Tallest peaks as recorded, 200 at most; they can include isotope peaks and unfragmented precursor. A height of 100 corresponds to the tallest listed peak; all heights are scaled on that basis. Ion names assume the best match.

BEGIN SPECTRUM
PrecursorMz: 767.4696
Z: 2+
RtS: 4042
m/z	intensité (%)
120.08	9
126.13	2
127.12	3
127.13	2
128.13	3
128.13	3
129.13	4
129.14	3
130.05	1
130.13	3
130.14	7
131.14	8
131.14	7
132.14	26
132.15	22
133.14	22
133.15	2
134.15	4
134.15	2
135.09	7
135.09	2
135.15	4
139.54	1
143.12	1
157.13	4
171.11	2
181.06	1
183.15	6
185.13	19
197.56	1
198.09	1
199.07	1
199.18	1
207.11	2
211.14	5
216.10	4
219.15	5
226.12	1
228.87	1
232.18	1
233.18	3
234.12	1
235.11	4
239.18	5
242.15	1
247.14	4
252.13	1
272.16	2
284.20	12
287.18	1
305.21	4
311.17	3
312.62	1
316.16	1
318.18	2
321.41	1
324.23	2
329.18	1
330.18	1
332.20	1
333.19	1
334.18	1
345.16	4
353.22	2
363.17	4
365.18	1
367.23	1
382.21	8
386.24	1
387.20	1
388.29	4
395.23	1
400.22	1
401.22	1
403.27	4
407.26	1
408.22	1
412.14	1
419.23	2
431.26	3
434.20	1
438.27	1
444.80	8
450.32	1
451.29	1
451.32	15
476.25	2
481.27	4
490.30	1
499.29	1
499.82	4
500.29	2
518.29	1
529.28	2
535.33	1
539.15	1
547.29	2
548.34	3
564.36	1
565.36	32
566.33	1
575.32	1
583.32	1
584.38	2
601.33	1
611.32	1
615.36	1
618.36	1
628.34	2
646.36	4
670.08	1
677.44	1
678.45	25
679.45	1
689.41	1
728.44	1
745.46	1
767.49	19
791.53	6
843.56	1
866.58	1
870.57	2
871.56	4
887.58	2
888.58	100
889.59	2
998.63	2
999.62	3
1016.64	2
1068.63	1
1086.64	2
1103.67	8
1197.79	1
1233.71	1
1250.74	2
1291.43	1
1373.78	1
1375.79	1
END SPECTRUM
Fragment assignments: y1+ +K(+304.21) (451.32), y2+ +N (565.36), y3+ +I (678.45), y4+ +I (791.53), y5+ +P (888.58), y5++ (444.80), y6+ +Q (1016.64), y7+ +S (1103.67), y8+ +F (1250.74), b2+ +LA (185.13), b3+ +V (284.20), b4+ +F (431.26), b5+ +S (518.29), b6+ +Q (646.36), y2-NH3+ (548.34), y5-NH3+ (871.56), y6-NH3+ (999.62), y7-NH3+ (1086.64), y8-NH3+ (1233.71), b5-H2O+ (500.29), b6-H2O+ (628.34), a2+ (157.13), a4+ (403.27), a5+ (490.30), a6+ (618.36), internal AV-CO (143.12), internal AV (171.11), internal PI-CO (183.15), internal SQ-H2O (198.09), internal FS-CO (207.11), internal PI (211.14), internal SQ (216.10), internal VF-CO (219.15), internal QP (226.12), internal FS (235.11), internal VF (247.14), internal VFS-H2O (316.16), internal AVF (318.18), internal PII (324.23), internal VFS (334.18), internal FSQ-H2O (345.16), internal FSQ (363.17), internal PIIN (438.27), immonium F (120.08), intact tag (305.21), tag reporter (126.13), tag reporter (127.12), tag reporter (127.13), tag reporter (128.13), tag reporter (128.13), tag reporter (129.13), tag reporter (129.14), tag reporter (130.13), tag reporter (130.14), tag reporter (131.14), tag reporter (131.14), tag reporter (132.14), tag reporter (132.15), tag reporter (133.14), tag reporter (133.15), tag reporter (134.15), tag reporter (134.15), tag reporter (135.15), y3+ iso1 (679.45), y5+ iso1 (889.59)
Top candidate: LAVFSQPIINK(+304.21), probability 0.99
PTMs: a TMTpro tag on K11; Precursor mass error: -0.3 ppm; Share of listed intensity explained: 78%; Protein match: Ryanodine receptor 2 (Ryr2, E9Q401); Protein positions: 3298-3308; Taxon: Mus musculus; Observed mass: 1532.925 Da

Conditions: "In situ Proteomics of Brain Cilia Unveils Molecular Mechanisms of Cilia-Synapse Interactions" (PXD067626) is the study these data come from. The sample was obtained from Mus musculus. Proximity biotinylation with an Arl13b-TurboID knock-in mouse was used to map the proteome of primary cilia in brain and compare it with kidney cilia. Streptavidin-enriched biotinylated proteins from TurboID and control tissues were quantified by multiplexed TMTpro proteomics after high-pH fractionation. Sample conditions: extract: streptavidin-enriched biotinylated proteins; fraction: fraction 11. Proteolysis was carried out with trypsin. The peptide ions were fragmented by HCD.